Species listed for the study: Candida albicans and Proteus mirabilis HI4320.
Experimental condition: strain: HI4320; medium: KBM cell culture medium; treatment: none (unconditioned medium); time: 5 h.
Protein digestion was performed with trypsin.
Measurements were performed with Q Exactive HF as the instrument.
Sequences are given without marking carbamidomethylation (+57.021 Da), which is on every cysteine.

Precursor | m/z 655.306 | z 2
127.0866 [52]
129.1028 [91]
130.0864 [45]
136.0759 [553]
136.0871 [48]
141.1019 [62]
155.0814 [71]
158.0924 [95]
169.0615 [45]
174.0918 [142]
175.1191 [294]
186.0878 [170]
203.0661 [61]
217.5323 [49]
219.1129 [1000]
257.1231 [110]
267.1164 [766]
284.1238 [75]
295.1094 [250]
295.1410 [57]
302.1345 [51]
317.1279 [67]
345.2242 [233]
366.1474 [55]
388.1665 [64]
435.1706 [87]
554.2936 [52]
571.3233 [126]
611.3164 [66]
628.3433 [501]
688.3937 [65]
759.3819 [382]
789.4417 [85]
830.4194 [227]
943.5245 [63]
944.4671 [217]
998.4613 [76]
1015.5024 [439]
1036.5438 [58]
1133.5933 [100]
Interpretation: YMANAMGPEGIR, near certain
Mods: none; Elemental formula: C55H88N16O17S2; Calculated monoisotopic mass: 1308.5955 Da; Bonds covered: 8 of 11; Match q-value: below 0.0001; Species: Proteus mirabilis
Fragment matches:
| m/z | ion |
|---|---|
| 267.1164 | a2 |
| 136.0759 | Imm-Y |
| 628.3433 | y6 |
| 1015.5024 | y10 |
| 759.3819 | y7 |
| 175.1191 | y1 |
| 295.1094 | b2 |
| 345.2242 | y3 |
| 830.4194 | y8 |
| 944.4671 | y9 |
| 186.0878 | int AN |
| 571.3233 | y5 |
| 257.1231 | int ANA |
| 158.0924 | y1-NH3 |
| 998.4613 | y10-NH3 |
| 284.1238 | int GPE |
| 155.0814 | int GP |
| 317.1279 | int MAN |
| 611.3164 | y6-NH3 |
| 388.1665 | int MANA |
| 366.1474 | b3 |
| 554.2936 | y5-NH3 |
| 127.0866 | int GP-CO |